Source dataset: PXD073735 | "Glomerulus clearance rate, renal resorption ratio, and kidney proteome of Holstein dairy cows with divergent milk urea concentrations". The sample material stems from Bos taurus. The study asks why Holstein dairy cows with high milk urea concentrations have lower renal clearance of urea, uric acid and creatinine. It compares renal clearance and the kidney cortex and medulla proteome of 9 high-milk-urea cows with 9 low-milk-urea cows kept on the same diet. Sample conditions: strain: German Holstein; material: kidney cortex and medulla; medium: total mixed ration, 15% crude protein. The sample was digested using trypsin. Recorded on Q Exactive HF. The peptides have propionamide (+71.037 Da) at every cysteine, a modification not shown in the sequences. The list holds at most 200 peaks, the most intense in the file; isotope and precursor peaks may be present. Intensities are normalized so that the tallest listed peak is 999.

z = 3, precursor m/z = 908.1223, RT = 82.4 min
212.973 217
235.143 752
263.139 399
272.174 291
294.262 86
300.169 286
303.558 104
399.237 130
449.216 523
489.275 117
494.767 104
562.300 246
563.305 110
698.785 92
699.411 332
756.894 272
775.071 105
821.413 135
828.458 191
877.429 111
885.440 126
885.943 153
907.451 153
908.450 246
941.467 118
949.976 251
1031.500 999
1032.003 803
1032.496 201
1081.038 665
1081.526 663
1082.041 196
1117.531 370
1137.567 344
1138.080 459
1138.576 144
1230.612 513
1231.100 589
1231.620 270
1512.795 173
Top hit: YVWLVYEQEGPLKCDEPILSNR (confidence 0.99)
PTMs: only the fixed ones | Molecular formula: C124H188N30O37S | Mass error: -0.8 ppm | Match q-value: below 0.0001 | From protein: Phosphatidylethanolamine-binding protein 1 (PEBP1, P13696) | Location: 120-141 | Taxon: Bos taurus | Neutral mass: 2721.345 Da
What each peak is:
- 235.143: a2
- 263.139: b2
- 272.174: internal WL-CO
- 300.169: internal WL
- 399.237: internal VWL
- 449.216: b3
- 489.275: y4
- 562.300: b4
- 563.305: b4 iso1
- 699.411: y6
- 756.894: y13(2+)
- 821.413: y14(2+)
- 828.458: y7
- 885.440: y15(2+)
- 885.943: y15(2+) iso1
- 941.467: y16-NH3(2+)
- 949.976: y16(2+)
- 1031.500: y17(2+)
- 1032.003: y17(2+) iso1
- 1032.496: y17(2+) iso2
- 1081.038: y18(2+)
- 1081.526: b8
- 1117.531: y9
- 1137.567: y19(2+)
- 1230.612: y20(2+)
- 1512.795: y13